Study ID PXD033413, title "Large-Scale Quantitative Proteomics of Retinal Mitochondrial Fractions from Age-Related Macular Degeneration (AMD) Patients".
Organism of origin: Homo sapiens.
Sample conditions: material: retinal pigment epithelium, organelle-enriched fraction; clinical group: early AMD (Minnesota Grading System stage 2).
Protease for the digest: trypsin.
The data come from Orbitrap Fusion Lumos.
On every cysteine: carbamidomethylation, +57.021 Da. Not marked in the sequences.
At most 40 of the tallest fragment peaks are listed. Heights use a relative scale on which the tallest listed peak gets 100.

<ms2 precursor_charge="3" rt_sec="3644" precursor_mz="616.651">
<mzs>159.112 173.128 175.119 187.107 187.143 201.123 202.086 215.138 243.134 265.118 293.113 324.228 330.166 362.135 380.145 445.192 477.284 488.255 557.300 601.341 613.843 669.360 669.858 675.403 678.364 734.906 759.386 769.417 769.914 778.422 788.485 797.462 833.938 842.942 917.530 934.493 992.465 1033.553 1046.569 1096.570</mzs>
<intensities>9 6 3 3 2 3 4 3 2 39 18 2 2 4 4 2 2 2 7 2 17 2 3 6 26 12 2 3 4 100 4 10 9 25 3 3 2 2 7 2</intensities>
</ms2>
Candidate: YESLELCRPVLQQGR
ID confidence: 99%
Modifications: only the fixed ones; Calculated mass: 1846.9360 Da; Share of listed intensity explained: 86%; Backbone bonds with an ion: 11 of 14; Taxon: Homo sapiens
Ion assignments: y13(2+) (778.422); a2 (265.118); y11(2+) (678.364); y14(2+) (842.942); b2 (293.113); y10(2+) (613.843); y12(2+) (734.906); y7 (797.462); y14-H2O(2+) (833.938); y9(2+) (557.300); internal SL-CO (173.128); y13-NH3(2+) (769.914); b3 (380.145); b3-H2O (362.135); y1 (175.119); internal LE-CO (215.138); y13-H2O(2+) (769.417); internal SL (201.123); y11-H2O(2+)+i (669.858); y9-NH3 (1096.570); internal LE (243.134); y8(2+) (477.284); y4 (488.255); internal ESL (330.166); y5 (601.341); y11-H2O(2+) (669.360)